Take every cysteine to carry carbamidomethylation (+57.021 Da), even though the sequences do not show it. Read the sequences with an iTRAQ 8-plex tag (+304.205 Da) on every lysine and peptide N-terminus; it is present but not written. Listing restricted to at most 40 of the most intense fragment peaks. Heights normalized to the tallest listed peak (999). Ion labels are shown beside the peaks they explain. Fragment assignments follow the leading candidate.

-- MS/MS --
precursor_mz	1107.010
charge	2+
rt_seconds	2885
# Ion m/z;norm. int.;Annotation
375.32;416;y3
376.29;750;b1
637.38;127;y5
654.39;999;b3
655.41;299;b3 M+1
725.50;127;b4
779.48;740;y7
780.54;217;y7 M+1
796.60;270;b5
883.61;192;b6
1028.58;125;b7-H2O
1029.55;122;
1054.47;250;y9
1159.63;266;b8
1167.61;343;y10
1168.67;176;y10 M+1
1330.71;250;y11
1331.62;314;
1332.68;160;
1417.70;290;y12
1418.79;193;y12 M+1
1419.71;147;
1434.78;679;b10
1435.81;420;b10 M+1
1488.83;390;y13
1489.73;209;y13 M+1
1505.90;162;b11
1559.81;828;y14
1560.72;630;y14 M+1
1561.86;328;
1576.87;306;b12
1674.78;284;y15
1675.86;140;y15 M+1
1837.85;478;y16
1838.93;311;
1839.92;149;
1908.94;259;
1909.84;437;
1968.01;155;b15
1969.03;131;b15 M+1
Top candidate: AYDAASYLCDAAFDEAR
How sure: almost certain, 99%
Modifications: only the fixed ones | Intensity explained: 83% | Backbone bonds with an ion: 13 of 16 | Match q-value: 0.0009 | Protein match: Solute carrier family 25 member 3 (Tmpo, A0A8I6AFR4)

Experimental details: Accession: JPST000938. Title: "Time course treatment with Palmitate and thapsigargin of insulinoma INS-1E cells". The sample under study is from Rattus rattus. The sample: material: INS-1E insulinoma cells; strain: INS-1E. Digestion: trypsin. Run on LTQ Orbitrap Velos, fragmented with CID. MS2 resolution: low (0.5 m/z tolerance).